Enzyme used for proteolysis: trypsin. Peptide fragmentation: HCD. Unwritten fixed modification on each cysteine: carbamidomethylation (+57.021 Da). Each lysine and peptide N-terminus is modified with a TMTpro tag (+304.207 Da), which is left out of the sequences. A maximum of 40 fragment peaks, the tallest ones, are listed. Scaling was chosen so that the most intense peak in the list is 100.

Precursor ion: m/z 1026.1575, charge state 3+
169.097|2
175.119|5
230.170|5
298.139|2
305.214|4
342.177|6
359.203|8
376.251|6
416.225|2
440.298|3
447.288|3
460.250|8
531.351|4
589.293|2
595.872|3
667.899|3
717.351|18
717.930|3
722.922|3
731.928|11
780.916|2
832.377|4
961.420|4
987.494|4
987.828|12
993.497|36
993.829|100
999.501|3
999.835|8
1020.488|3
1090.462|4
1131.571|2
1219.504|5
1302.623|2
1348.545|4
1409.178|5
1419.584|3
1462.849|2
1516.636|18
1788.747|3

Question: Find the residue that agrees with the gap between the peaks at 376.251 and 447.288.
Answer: That is a gap of 71.037, so it matches alanine (A) (residue mass 71.037).

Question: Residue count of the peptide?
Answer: The peptide has 22 residues.

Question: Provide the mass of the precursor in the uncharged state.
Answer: The value is 3075.451 Da, the product of (m/z − 1.00728) and 3.

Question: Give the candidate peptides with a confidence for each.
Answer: AAKLS(+79.97)EGSQPAEEEEDQETPSR (confidence 99%)

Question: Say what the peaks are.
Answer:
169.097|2 int(PA)
175.119|5 y(1)
230.170|5 ?
298.139|2 int(PAE)
305.214|4 intact tag
342.177|6 y(3)-NH3
359.203|8 y(3)
376.251|6 b(1)
416.225|2 ?
440.298|3 b(3)^2+
447.288|3 b(2)
460.250|8 y(4)
531.351|4 b(5)-H3PO4^2+
589.293|2 y(5)
595.872|3 b(6)-H3PO4^2+
667.899|3 b(8)-H3PO4^2+
717.351|18 y(6)
717.930|3 ?
722.922|3 ?
731.928|11 b(9)-H3PO4^2+
780.916|2 b(9)^2+
832.377|4 y(7)
961.420|4 y(8)
987.494|4 ?
987.828|12 ?
993.497|36 parent-H3PO4^3+
993.829|100 parent-H3PO4^3+ iso1
999.501|3 ?
999.835|8 ?
1020.488|3 parent-NH3^3+
1090.462|4 y(9)
1131.571|2 b(16)-H3PO4^2+
1219.504|5 y(10)
1302.623|2 ?
1348.545|4 y(11)
1409.178|5 ?
1419.584|3 y(12)
1462.849|2 b(9)-H3PO4
1516.636|18 y(13)
1788.747|3 y(16)

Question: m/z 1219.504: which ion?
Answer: m/z 1219.504 = y(10); the last 10 residues (EEEDQETPSR), charge 1+.

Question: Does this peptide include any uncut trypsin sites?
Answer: The peptide has 1, after K3.

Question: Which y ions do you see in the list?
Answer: y1, y3, y4, y5, y6, y7, y8, y9, y10, y11, y12, y13 and y16.

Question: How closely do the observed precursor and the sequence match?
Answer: The error is -0.8 ppm, given a calculated m/z of 1026.1583.